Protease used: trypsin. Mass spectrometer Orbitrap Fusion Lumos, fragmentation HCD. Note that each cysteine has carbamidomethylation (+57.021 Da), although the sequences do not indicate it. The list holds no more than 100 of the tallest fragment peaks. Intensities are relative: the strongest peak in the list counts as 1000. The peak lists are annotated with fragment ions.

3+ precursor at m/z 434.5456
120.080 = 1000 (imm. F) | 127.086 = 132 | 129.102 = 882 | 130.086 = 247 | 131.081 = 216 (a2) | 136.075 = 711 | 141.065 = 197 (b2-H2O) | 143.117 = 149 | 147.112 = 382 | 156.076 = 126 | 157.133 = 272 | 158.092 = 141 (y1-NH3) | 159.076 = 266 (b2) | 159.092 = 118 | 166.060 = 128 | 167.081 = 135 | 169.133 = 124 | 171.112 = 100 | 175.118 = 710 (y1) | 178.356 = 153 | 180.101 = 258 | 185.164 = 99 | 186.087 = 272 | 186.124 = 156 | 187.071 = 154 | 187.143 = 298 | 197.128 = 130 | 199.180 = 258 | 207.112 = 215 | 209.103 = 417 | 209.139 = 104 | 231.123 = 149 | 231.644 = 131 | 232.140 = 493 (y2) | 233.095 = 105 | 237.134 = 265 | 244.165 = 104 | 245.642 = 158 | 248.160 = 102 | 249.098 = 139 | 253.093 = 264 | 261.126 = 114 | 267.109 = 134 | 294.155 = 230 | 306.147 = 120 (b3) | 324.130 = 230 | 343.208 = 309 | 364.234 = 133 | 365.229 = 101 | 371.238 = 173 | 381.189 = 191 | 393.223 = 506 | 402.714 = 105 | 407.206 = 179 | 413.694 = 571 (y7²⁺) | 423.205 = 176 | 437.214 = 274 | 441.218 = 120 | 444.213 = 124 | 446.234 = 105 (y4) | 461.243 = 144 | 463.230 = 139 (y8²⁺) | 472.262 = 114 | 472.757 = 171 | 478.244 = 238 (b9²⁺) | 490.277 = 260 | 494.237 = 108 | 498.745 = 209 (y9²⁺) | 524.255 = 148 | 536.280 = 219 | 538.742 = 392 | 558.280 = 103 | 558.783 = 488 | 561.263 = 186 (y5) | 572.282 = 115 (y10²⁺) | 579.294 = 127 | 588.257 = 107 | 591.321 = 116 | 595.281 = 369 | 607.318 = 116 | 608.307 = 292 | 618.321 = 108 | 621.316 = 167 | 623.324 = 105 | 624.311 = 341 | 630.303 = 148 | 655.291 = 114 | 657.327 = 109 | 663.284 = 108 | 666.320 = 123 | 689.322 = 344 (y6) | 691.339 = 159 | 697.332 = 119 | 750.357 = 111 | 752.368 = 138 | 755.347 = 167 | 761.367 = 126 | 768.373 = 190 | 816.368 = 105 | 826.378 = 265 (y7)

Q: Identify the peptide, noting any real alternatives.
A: ASFAVHQDVDGR
Conf.: 99%
Alternative assignments: none close

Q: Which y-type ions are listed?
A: y1, y2, y4, y5, y6, y7, y8, y9 and y10.

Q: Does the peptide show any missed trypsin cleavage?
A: None present.